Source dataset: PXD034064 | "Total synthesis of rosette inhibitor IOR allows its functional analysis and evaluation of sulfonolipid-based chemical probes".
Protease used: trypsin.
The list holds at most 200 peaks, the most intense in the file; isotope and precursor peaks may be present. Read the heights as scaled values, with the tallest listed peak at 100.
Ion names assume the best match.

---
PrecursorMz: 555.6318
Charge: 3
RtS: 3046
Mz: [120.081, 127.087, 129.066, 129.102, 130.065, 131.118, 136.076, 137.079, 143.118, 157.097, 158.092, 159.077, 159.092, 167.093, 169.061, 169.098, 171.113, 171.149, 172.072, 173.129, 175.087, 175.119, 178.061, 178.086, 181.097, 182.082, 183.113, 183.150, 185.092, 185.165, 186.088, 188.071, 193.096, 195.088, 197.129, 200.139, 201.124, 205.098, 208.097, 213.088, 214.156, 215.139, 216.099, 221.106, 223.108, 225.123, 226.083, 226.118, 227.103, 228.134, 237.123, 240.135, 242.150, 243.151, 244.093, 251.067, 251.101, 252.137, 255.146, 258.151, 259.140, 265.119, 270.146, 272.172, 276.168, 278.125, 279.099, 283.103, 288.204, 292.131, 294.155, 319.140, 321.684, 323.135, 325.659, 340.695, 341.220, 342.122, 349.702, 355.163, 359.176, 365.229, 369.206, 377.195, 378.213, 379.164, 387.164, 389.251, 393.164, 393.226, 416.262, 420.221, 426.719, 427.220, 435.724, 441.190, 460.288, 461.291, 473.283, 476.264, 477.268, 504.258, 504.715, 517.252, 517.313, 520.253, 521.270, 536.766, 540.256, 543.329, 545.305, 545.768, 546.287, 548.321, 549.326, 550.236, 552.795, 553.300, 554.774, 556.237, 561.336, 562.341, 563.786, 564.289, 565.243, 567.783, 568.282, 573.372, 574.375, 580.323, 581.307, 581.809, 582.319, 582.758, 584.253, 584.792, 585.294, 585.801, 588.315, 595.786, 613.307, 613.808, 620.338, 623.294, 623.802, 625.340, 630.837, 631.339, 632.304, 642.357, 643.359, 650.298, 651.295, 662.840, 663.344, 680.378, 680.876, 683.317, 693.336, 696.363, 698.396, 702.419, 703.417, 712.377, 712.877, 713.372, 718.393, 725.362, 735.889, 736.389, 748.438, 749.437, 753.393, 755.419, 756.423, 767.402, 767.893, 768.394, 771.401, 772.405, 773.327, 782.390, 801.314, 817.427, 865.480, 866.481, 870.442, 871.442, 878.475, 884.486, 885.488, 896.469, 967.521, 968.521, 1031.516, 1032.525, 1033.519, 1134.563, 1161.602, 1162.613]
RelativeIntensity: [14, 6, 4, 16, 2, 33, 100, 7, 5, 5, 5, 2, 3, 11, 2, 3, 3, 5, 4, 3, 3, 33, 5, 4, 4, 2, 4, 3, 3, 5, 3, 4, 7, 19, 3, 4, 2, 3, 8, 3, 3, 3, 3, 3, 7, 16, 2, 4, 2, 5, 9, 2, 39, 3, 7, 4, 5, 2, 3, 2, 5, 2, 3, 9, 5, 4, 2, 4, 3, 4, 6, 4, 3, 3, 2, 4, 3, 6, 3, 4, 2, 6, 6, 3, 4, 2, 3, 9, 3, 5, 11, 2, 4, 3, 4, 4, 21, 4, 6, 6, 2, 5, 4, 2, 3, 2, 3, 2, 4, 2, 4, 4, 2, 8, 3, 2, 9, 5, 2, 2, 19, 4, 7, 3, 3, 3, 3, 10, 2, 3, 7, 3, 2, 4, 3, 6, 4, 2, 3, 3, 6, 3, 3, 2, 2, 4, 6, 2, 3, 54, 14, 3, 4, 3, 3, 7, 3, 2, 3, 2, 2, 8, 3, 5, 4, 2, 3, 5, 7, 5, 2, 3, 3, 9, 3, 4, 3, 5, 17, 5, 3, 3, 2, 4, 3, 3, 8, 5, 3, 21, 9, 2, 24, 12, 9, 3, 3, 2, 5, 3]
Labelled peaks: 175.119 (y_1); 288.204 (y_2); 416.262 (y_3); 545.305 (y_4); 642.357 (y_5); 321.684 (y_5++); 771.401 (y_6); 884.486 (y_7); 1031.516 (y_8); 584.792 (y_9++); 613.307 (y_10++); 662.840 (y_11++); 712.377 (y_12++); 242.150 (b_2); 341.220 (b_3); 158.092 (y_1-NH3); 625.340 (y_5-NH3); 753.393 (y_6-H2O); 377.195 (y_6-H2O++); 967.521 (y_8-CH4SO); 552.795 (y_9-CH4SO++); 1161.602 (y_10-CH4SO); 581.307 (y_10-CH4SO++); 630.837 (y_11-CH4SO++); 680.378 (y_12-CH4SO++); 767.402 (y_13-H2O++); 767.893 (y_13-NH3++); 225.123 (b_2-NH3); 214.156 (a_2); 294.155 (internal-VGH); 342.122 (internal-GHM(ox)); 355.163 (internal-PEQ); 393.226 (internal-VVGH); 441.190 (internal-VGHM(ox)); 243.151 (b_2 13C); 553.300 (y_9-CH4SO++ 13C); 581.809 (y_10-CH4SO++ 13C); 585.294 (y_9++ 13C); 585.801 (y_9++ 13C2); 613.808 (y_10++ 13C); 631.339 (y_11-CH4SO++ 13C); 643.359 (y_5 13C); 663.344 (y_11++ 13C); 680.876 (y_12-CH4SO++ 13C); 712.877 (y_12++ 13C); 768.394 (y_13-NH3++ 13C); 772.405 (y_6 13C); 885.488 (y_7 13C); 968.521 (y_8-CH4SO 13C); 1032.525 (y_8 13C); 1033.519 (y_8 13C2); 1162.613 (y_10-CH4SO 13C)
Peptide: LQVVGHM(ox)IEPEQLR 99%
Calculated monoisotopic mass: 1663.8716 Da | Precursor error: +1.2 ppm | Share of listed intensity explained: 36% | Bond coverage: 12 of 13 | Protein match: PCI domain-containing protein (PTSG_10905, F2URC3) | Residues: 592-605 | Neutral mass: 1663.874 Da | Stretches of unproven order: L1-Q2